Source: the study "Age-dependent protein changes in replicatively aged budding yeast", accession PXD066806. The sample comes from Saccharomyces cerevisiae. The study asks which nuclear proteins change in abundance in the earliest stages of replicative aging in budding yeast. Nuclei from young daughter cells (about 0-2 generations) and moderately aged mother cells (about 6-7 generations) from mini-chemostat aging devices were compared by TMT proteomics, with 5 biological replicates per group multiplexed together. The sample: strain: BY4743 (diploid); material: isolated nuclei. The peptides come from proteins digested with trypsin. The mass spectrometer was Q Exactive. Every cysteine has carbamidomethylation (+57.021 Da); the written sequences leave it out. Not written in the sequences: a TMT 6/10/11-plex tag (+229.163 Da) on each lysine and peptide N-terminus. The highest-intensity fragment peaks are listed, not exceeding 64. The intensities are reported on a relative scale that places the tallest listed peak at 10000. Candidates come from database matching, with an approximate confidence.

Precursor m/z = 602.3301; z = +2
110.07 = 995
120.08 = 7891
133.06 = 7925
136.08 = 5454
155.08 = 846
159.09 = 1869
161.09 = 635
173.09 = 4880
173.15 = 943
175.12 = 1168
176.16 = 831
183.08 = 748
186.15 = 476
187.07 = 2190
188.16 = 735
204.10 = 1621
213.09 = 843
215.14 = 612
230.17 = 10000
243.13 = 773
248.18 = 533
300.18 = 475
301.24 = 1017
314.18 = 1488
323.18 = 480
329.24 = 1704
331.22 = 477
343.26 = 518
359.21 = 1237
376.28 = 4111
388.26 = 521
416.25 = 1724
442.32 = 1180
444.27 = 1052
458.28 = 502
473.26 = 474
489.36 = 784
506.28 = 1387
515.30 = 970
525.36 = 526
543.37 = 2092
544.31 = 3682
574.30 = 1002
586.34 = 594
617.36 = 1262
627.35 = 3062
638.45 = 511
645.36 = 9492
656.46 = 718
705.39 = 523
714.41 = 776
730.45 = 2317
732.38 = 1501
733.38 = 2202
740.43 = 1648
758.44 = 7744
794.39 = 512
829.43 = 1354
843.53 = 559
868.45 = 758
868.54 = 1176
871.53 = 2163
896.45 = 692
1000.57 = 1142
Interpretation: WQTLIEAN
Posterior probability: 99%
Chemical formula: C52[13C]4H87N12[15N]O16 | Mass error: -3.5 ppm | Matched intensity: 49% | Bonds covered: 7 of 7 | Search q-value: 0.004 | Measured neutral mass: 1202.646 Da | Residues whose order the peaks leave open: none
Peak labels:
- tag ion, 230.17
- b3, 645.36
- y1, 133.06
- b4, 758.44
- b2, 544.31
- b3-H2O, 627.35
- a4, 730.45
- y2-NH3, 187.07
- b5, 871.53
- imm W, 159.09
- b1, 416.25
- b4-H2O, 740.43
- y2, 204.10
- a3, 617.36
- b6, 1000.57
- a5, 843.53
- a1, 388.26